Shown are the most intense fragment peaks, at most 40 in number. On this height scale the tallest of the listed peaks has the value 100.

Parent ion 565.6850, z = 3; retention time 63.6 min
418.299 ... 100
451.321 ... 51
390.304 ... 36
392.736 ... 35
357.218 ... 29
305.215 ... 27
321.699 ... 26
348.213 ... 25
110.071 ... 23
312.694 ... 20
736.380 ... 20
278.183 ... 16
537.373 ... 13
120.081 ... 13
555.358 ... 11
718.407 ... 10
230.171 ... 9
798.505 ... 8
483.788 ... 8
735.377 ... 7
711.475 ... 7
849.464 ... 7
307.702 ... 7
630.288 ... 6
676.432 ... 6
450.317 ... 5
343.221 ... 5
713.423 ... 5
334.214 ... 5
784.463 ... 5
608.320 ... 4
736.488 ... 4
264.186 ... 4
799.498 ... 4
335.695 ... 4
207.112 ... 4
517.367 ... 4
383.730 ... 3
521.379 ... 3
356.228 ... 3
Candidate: (+304.21)-IHSAALSFLK(+304.21)
Match probability: 99%
Could also be: n/a
Modifications: a TMTpro tag on the N-terminus and a TMTpro tag on K10
Elemental formula: C67[13C]14H133N15[15N]4O19
Calculated monoisotopic mass: 1694.0376 Da
Matched intensity: 77%
Bonds covered: 8 of 9
Source protein: Volume-regulated anion channel subunit LRRC8C (LRRC8C, Q8TDW0)
Protein positions: 481-490
Protein's organism: Homo sapiens
Ion assignments: 110.071 is imm(H) | 120.081 is imm(F) | 278.183 is b2^2+ | 305.215 is intact tag | 312.694 is b3-H2O^2+ | 321.699 is b3^2+ | 348.213 is b4-H2O^2+ | 357.218 is b4^2+ | 383.730 is b5-H2O^2+ | 390.304 is a1 | 392.736 is b5^2+ | 418.299 is b1 | 451.321 is y1 | 483.788 is b7-H2O^2+ | 555.358 is b2 | 711.475 is y3 | 713.423 is b4 | 784.463 is b5 | 798.505 is y4

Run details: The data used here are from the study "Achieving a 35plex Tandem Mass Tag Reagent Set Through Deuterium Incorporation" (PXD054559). The origin of the sample is Homo sapiens. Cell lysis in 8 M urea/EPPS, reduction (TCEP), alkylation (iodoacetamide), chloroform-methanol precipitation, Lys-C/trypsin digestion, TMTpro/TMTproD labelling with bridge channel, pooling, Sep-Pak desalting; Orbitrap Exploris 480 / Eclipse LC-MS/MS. The sample: material: cells. Digestion of the proteins employed trypsin. The peptide ions were fragmented by HCD.